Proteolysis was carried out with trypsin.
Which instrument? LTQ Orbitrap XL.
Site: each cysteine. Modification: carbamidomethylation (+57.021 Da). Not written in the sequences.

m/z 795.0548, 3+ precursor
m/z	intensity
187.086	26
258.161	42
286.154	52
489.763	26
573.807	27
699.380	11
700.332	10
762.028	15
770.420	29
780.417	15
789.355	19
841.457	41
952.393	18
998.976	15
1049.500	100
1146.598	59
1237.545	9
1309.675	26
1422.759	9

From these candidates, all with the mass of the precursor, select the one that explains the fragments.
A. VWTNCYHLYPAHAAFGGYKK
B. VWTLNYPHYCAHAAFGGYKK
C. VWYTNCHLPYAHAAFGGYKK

Answer: A
A count of matched b and y ions gives 13 for A, 7 for B and 9 for C.

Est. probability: 0.99
Peaks accounted for: 699.380: y6 | 770.420: y7 | 841.457: y8 | 489.763: y9++ | 1146.598: y11 | 573.807: y11++ | 1309.675: y12 | 1422.759: y13 | 780.417: y14++ | 998.976: y17++ | 1049.500: y18++ | 762.028: y19+++ | 286.154: b2 | 1237.545: b9 | 258.161: a2